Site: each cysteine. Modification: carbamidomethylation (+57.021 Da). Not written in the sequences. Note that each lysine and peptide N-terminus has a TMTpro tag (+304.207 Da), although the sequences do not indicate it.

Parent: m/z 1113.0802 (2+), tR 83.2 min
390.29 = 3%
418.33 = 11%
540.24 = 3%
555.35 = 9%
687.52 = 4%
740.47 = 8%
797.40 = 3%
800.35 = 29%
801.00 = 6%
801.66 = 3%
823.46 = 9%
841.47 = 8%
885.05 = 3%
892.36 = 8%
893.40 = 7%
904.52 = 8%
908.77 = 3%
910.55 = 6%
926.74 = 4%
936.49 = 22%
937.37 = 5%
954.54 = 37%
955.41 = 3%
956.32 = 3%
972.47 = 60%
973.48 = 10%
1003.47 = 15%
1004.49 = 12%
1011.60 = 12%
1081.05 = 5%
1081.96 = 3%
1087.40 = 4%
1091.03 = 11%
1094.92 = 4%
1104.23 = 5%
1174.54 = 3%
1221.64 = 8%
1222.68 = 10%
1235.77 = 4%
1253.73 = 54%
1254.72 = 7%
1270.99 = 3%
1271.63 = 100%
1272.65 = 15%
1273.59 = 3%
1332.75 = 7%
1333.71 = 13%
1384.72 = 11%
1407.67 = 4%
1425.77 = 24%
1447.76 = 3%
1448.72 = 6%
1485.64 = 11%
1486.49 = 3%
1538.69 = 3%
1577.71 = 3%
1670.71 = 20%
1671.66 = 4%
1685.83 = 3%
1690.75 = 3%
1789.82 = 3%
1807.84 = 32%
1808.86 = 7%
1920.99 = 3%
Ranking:
1. IHGQTIPSDGDIFTYTR [secure]
Elemental formula: C93[13C]7H154N24[15N]2O31
Precursor error: +0.4 ppm
Intensity explained: 76%
Bonds covered: 11 of 16
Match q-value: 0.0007
Taxon: Mus musculus
Neutral mass: 2224.146 Da
Stretches of unproven order: G3-Q4, G10-D11, T14-R17
Assignments: 390.29: a1, 418.33: b1, 540.24: y4, 555.35: b2, 687.52: y5, 740.47: b4, 800.35: y6, 823.46: b5-H2O, 841.47: b5, 904.52: y16^2+, 936.49: b6-H2O, 937.37: b6-H2O 13C, 954.54: b6, 972.47: y8, 973.48: y8 13C, 1087.40: y9, 1104.23: prec-H2O^2+, 1174.54: y10, 1235.77: b9-H2O, 1253.73: b9, 1254.72: b9 13C, 1271.63: y11, 1272.65: y11 13C, 1384.72: y12, 1407.67: b11-H2O, 1425.77: b11, 1485.64: y13, 1486.49: y13 13C, 1538.69: b12, 1670.71: y15, 1671.66: y15 13C, 1685.83: b13, 1789.82: y16-H2O, 1807.84: y16, 1808.86: y16 13C

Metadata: Derived from Mus musculus. Recorded for this sample: material: liver; mixed channels: liver from 8 mouse strains (129S1/SvImJ, A/J, C57BL/6J, CAST/EiJ, NOD/ShiLtJ, NZO/HlLtJ, PWK/PhJ, WSB/EiJ). Proteins were digested with trypsin. These are CID spectra acquired on Orbitrap Eclipse. Fragment masses are of low resolution, good to about 0.5 m/z.